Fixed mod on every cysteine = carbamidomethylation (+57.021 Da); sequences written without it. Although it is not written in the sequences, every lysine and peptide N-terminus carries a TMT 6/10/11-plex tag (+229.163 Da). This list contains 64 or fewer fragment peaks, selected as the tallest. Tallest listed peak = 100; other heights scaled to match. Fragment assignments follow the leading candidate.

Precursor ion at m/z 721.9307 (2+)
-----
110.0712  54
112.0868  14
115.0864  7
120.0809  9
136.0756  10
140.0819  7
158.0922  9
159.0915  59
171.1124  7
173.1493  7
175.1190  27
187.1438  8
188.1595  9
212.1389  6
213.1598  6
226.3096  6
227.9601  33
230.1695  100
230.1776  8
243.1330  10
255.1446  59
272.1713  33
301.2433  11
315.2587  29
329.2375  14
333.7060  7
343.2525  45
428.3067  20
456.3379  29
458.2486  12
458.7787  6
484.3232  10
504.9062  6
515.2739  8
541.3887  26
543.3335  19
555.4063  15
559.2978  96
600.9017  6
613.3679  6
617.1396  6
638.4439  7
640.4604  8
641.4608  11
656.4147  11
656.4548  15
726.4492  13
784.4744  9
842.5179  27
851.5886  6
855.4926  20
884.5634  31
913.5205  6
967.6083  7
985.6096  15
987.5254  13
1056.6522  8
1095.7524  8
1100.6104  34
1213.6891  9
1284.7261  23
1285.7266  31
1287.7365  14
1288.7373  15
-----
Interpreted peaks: 175.1190 [y1 +R] | 272.1713 [y2 +P] | 458.2486 [y3 +W] | 559.2978 [y4 +T] | 987.5254 [y8] | 1100.6104 [y9 +I] | 343.2525 [b1 +I] | 456.3379 [b2 +I] | 555.4063 [b3 +V] | 656.4548 [b4 +T] | 884.5634 [b6 +ID] | 985.6096 [b7 +T] | 158.0922 [y1-NH3] | 255.1446 [y2-NH3] | 638.4439 [b4-H2O] | 967.6083 [b7-H2O] | 315.2587 [a1] | 213.1598 [int. IV] | 112.0868 [immonium R-NH3] | 159.0915 [immonium W] | 230.1695 [intact tag]
Best match: IIVTIDTWPR
Chance of being right: 99%
Runners-up: none
Molecular formula: C65[13C]4H112N15[15N]O17
Explained intensity: 55%
Backbone bonds with an ion: 8 of 9
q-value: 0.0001
Observed mass: 1441.847 Da
Residues the ladder does not order: I5-D6

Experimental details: organism=Drosophila melanogaster. Conditions of this sample: material: embryos; time: 18-24 h after egg laying; extract: anti-HA immunoprecipitation; mixed conditions: BRWD3-HA IP and Oregon-R control IP, 3 replicates each. Digest: trypsin. How were the spectra acquired? On Orbitrap Fusion, using HCD.